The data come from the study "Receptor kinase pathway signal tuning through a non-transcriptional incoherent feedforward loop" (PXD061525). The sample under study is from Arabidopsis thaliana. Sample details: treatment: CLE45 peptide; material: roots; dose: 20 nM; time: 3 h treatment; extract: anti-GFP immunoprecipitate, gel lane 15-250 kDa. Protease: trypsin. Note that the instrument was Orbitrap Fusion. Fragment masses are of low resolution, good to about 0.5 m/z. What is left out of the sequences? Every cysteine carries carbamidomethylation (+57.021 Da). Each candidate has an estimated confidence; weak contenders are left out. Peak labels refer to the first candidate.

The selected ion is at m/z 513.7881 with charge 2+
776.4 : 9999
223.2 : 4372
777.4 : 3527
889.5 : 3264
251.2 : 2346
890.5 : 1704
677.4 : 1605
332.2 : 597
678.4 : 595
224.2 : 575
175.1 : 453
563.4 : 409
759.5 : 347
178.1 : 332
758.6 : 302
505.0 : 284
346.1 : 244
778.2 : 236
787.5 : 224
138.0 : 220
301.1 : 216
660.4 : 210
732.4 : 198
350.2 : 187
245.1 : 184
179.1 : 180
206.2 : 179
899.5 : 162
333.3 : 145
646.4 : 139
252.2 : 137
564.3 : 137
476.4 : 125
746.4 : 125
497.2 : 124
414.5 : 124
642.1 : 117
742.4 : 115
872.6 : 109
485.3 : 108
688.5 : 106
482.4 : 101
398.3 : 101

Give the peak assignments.
y1 +R 175.1 | y5 563.4 | y6 +N 677.4 | y7 +V 776.4 | y8 +I 889.5 | b2 +HI 251.2 | y3-NH3 346.1 | y6-NH3 660.4 | y7-NH3 759.5 | b3-H2O 332.2 | a2 223.2 | precursor-H2O^2+ 505.0 | y5 iso1 564.3 | y6 iso1 678.4 | y7 iso1 777.4 | y8 iso1 890.5

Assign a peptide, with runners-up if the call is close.
HIVNSLTSR
P(correct): 0.99